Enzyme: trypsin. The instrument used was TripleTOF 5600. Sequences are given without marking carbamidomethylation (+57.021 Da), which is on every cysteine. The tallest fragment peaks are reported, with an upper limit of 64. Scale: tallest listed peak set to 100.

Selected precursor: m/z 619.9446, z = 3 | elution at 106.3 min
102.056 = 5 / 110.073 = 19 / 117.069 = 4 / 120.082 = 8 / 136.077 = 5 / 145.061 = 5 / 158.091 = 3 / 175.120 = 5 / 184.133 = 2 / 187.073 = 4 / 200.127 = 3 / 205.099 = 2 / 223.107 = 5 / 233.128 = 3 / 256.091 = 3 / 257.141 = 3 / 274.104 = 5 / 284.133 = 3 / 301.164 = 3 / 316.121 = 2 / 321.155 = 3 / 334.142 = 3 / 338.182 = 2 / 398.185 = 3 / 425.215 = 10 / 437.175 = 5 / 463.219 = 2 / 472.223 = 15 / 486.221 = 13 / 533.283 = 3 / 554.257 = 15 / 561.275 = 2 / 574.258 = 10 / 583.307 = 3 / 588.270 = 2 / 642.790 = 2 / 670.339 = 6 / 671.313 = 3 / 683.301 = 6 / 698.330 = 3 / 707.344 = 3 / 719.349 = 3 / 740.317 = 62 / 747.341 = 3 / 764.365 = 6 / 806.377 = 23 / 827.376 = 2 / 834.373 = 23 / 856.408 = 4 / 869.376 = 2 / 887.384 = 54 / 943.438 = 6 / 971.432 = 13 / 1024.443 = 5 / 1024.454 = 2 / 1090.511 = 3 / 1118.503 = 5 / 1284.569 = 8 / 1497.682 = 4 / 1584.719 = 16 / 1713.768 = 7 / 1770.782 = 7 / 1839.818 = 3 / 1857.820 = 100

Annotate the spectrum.
y1 at 175.12, y2 at 338.18, y3 at 425.22, y4 at 554.26, y5 at 683.30, y6 at 740.32, y7 at 887.38, y8 at 1024.44, y10 at 1284.57, y10++ at 642.79, y12 at 1497.68, y13 at 1584.72, y14 at 1713.77, y15 at 1770.78, b2 at 145.06, b3 at 274.10, b6 at 574.26, b7 at 671.31, b8 at 834.37, b9 at 971.43, b9++ at 486.22, b10 at 1118.50, b11++ at 588.27, y1-NH3 at 158.09, y2-NH3 at 321.16, y7-H2O at 869.38, b3-H2O at 256.09, a8 at 806.38, a9 at 943.44, a10 at 1090.51, precursor at 1857.82, int. GE at 187.07, int. FG at 205.10, int. SGR at 301.16, int. FGE at 334.14, int. PYH at 398.19, immonium E at 102.06, immonium H at 110.07, immonium F at 120.08, immonium Y at 136.08

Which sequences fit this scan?
- SGESGRPYHFGEESYR (confident)

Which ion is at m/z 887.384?
The peak at m/z 887.384 is y7: the last 7 residues (FGEESYR), charge 1+.

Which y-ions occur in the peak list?
y1, y2, y3, y4, y5, y6, y7, y8, y10, y12, y13, y14 and y15.